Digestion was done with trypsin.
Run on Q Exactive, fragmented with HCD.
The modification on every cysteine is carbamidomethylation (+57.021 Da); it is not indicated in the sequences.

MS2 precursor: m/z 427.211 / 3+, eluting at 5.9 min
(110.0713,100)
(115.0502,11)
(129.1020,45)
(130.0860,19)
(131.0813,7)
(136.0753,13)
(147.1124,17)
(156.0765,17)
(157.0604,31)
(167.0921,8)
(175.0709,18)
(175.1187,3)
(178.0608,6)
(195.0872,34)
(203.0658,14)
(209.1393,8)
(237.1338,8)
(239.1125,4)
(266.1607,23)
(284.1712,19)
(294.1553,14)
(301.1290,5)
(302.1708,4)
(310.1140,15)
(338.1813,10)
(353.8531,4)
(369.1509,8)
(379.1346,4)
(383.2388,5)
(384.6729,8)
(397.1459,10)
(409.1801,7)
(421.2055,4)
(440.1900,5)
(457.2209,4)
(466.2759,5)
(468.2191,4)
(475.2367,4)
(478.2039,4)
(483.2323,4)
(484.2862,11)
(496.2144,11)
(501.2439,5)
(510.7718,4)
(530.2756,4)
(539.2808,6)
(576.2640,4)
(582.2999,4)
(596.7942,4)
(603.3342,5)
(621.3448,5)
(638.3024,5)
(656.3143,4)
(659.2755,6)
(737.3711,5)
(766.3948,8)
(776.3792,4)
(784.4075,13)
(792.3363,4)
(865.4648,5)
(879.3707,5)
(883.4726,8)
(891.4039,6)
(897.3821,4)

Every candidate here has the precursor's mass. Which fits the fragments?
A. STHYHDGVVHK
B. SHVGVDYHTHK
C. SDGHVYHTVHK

(C)
Count the b and y ions that match: 5 for A, 3 for B and 15 for C.

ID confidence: secure, 99%
Peak assignments: imm. H at 110.0713 | y1-H2O at 129.1020 | internal-GH at 195.0872 | y2-H2O at 266.1607 | y2 at 284.1712 | y1-NH3 at 130.0860 | a2 at 175.0709 | y1 at 147.1124 | internal-DGH at 310.1140 | b2 at 203.0658 | internal-GHV at 294.1553 | y6 at 784.4075 | imm. Y at 136.0753 | y4 at 484.2862 | b5 at 496.2144 | b4 at 397.1459 | internal-HTV at 338.1813 | internal-GH-CO at 167.0921 | internal-HV at 237.1338 | y7 at 883.4726 | a4 at 369.1509 | internal-HV-CO at 209.1393 | y6-H2O at 766.3948 | internal-DGHV at 409.1801 | y9^2 at 539.2808 | b6 at 659.2755 | internal-VYHT at 501.2439 | y4-H2O at 466.2759 | y5 at 621.3448 | b8-H2O^2 at 440.1900 | y3 at 383.2388 | y7-H2O at 865.4648 | internal-YH at 301.1290 | b8-H2O at 879.3707 | y5-H2O at 603.3342 | b5-H2O at 478.2039 | a5 at 468.2191 | b8 at 897.3821 | y9-H2O^2 at 530.2756 | internal-HTVH at 475.2367 | b4-H2O at 379.1346 | y10^2 at 596.7942 | y5-H2O^2 at 302.1708 | parent-H2O^3 at 421.2055 | internal-GHVY at 457.2209 | y8^2 at 510.7718 | internal-HT at 239.1125